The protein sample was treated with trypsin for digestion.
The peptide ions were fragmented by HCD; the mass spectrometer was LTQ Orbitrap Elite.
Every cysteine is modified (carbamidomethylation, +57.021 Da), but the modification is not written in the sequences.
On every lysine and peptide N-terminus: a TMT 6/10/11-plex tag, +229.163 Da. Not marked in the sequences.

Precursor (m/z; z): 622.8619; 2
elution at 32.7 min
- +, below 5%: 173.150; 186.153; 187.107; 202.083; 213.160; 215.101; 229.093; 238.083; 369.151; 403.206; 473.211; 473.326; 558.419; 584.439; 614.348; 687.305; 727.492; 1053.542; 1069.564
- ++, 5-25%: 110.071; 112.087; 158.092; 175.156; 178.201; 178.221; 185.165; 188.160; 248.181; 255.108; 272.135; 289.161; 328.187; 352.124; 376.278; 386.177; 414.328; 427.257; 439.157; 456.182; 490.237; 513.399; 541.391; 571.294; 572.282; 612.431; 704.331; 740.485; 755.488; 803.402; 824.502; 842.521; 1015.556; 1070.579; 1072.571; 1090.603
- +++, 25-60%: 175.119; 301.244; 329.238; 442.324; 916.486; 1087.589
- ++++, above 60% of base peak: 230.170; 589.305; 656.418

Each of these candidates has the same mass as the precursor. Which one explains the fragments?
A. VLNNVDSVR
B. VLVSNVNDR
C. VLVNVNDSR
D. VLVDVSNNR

Best fit: D

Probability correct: 99%
Peak labels: Imm-R-17 (112.087); y1-17 (158.092); y1 (175.119); LV-28 internal (185.165); VS internal (187.107); SN internal (202.083); LV internal (213.160); VD internal (215.101); NN internal (229.093); intact tag (230.170); y2-17 (272.135); y2 (289.161); a1 (301.244); LVD internal (328.187); b1 (329.238); y3-17 (386.177); y3 (403.206); a2 (414.328); LVDV internal (427.257); b2 (442.324); y4-17 (473.211); y4 (490.237); a3 (513.399); b3 (541.391); y5-18 (571.294); y5-17 (572.282); y5 (589.305); precursor-17^2 (614.348); b4 (656.418); y6-17 (687.305); y6 (704.331); a5 (727.492); b5 (755.488); y7 (803.402); b6-18 (824.502); b6 (842.521); y8 (916.486)